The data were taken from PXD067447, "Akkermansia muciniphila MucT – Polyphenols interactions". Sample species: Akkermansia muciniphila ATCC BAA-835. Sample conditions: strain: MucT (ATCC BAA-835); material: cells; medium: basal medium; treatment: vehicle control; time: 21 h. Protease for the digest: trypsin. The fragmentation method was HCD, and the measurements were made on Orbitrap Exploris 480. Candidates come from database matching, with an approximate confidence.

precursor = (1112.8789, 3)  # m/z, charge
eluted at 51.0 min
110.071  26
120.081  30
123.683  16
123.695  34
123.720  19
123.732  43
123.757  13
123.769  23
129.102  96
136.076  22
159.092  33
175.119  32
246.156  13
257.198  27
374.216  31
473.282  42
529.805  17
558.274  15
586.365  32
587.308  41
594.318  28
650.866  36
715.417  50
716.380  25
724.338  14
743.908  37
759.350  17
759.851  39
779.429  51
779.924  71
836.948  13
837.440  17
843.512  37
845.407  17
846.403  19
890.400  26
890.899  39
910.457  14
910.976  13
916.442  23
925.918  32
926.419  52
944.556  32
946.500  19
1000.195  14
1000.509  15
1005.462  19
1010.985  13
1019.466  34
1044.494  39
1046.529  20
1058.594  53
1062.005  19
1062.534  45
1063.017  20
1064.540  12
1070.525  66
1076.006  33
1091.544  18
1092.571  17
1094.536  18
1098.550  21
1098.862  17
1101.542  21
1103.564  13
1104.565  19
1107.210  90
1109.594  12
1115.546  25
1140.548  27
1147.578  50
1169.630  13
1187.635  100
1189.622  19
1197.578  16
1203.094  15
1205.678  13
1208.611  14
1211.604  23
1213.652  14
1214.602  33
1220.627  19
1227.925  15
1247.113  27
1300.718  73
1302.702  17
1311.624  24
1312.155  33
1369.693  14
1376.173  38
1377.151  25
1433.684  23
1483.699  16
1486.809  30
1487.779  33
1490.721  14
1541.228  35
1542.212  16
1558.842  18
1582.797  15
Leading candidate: KKTNDEEAQAVCEAFDAWLENTKEIVQAR, probability 99%
PTMs: none
Chemical formula: C143H226N40O50S
Calculated monoisotopic mass: 3335.6092 Da
Mass error: +1.7 ppm
Explained intensity: 54%
Cleavages seen: 22 of 28
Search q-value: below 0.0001
Protein: Redoxin domain protein (Amuc_2173, B2UPV2)
Species: Akkermansia muciniphila
Precursor neutral mass: 3335.615 Da
Order not fixed by the main ion series: T3-D5, C12-A14
Ion assignments: y10 (1187.64) | b2++ (129.10) | p-NH3+++ (1107.21) | y11 (1300.72) | y13++ isotope (779.92) | y9 (1058.59) | b17++ isotope (926.42) | y13++ (779.43) | y6 (715.42) | y4 (473.28) | b5 (587.31) | b9 (1044.49) | b16++ isotope (890.90) | y12++ (743.91) | y7 (843.51) | y11++ (650.87) | b11 (1214.60) | Imm-W (159.09) | b17++ (925.92) | y1 (175.12) | y8 (944.56) | y5 (586.37) | y3 (374.22) | y12 (1486.81) | Imm-F (120.08) | y10++ (594.32) | b2 (257.20) | b16++ (890.40) | b10 (1115.55) | b23++ (1311.62) | b8 (916.44) | y18++ (1062.01) | b7 isotope (846.40) | b7 (845.41) | y9++ (529.81) | b14++ (759.35) | b11-NH3 (1197.58) | b10++ (558.27) | y15++ (910.46) | y10-H2O (1169.63) | y2 (246.16) | y14++ (836.95)